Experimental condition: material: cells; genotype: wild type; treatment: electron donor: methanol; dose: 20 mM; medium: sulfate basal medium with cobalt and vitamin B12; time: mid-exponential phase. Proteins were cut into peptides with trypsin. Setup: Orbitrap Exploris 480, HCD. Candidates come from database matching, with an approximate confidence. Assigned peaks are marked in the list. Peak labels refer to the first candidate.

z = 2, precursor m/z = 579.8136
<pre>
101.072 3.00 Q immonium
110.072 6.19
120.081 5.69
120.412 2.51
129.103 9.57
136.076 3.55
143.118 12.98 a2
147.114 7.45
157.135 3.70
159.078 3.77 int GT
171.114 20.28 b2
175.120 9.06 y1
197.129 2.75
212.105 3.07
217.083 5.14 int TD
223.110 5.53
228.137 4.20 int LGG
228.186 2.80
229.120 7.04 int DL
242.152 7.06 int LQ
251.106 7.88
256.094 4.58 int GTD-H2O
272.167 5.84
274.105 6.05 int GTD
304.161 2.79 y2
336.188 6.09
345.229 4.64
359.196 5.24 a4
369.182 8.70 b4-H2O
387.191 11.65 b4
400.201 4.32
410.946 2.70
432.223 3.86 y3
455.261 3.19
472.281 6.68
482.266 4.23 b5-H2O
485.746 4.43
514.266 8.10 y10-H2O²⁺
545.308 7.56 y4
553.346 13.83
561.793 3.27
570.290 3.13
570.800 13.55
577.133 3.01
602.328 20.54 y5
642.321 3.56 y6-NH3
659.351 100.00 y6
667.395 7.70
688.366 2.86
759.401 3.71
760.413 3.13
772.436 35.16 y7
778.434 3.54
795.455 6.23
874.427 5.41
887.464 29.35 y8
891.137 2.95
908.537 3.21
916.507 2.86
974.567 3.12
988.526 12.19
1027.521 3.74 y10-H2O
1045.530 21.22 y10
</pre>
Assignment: LGTDLGGLQER (prob. 0.99)
Mods: none | Formula: C48H83N15O18 | Theoretical neutral mass: 1157.6041 Da | Error: +7.4 ppm | Matched intensity: 64% | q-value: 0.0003 | Source protein: ATP synthase subunit beta (atpD, A0A4P6I4U9) | Protein positions: 282-292 | Measured neutral mass: 1157.613 Da | Termini: one end was not made by the enzyme